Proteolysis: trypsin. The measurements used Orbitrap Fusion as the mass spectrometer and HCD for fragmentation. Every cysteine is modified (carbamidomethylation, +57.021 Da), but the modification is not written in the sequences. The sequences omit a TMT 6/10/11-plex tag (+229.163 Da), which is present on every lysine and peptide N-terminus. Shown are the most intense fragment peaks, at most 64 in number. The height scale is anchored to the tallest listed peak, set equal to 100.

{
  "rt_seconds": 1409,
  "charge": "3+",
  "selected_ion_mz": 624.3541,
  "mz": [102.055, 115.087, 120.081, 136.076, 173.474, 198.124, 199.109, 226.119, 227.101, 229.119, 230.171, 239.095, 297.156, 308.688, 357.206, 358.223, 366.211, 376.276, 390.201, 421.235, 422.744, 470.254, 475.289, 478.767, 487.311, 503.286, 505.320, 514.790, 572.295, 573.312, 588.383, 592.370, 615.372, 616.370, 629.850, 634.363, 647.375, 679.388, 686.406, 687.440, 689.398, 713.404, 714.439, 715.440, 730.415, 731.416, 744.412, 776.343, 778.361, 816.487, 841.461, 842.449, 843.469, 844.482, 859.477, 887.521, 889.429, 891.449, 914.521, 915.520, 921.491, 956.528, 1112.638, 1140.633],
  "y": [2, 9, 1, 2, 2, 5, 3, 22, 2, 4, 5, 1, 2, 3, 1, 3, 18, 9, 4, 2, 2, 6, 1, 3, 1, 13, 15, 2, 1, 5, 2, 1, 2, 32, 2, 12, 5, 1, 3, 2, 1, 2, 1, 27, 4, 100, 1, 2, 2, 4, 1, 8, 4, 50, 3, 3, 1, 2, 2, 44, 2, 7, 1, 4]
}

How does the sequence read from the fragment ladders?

The precursor ion at m/z 624.3541 carries charge 3+, so its neutral mass is 1870.040 Da.

y ladder (C-terminus first), start = water + proton (19.018):
y1 376.276: +357.258 = K(+229.16)
y2 505.320: +129.044 = E
y3 634.363: +129.043 = E
y4 731.416: +97.053 = P
y5 859.477: +128.061 = Q
y6 956.528: +97.051 = P
Last y ion to MH+: 914.52 = a gap, left open

Starting from a proton (1.007), the b series reads from the N-terminus:
b1 390.201: +389.194 = C(+57.02) with the terminal +229.16
b2 503.286: +113.085 = L/I
b3 616.370: +113.084 = L/I
b4 715.440: +99.070 = V
b5 844.482: +129.042 = E
b6 915.520: +71.038 = A
b8 1140.633: +225.113 = maybe P + Q; order not shown

Matched to CLLVEAPQPEEK, 1870.028 Da calc. The steps do not tell L from I, so the letters chosen there are not shown by the ladders.

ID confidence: 90%
Assigned peaks:
| m/z | ion |
|---|---|
| 731.416 | y4 |
| 844.482 | b5 |
| 915.520 | b6 |
| 616.370 | b3 |
| 715.440 | b4 |
| 226.119 | internal PQ |
| 366.211 | y4^2 |
| 505.320 | y2 |
| 503.286 | b2 |
| 634.363 | y3 |
| 376.276 | y1 |
| 842.449 | y5-NH3 |
| 956.528 | y6 |
| 470.254 | y6-NH3^2 |
| 230.171 | whole tag |
| 198.124 | internal PQ-CO |
| 1140.633 | b8 |
| 390.201 | b1 |
| 816.487 | a5 |
| 229.119 | internal VE |
| 887.521 | a6 |
| 859.477 | y5 |
| 478.767 | y6^2 |
| 102.055 | immonium E |
| 687.440 | a4 |
| 421.235 | y5-H2O^2 |
| 297.156 | internal APQ |
| 713.404 | y4-H2O |
| 475.289 | a2 |
| 841.461 | y5-H2O |
| 357.206 | y4-H2O^2 |
| 487.311 | y2-H2O |
| 1112.638 | a8 |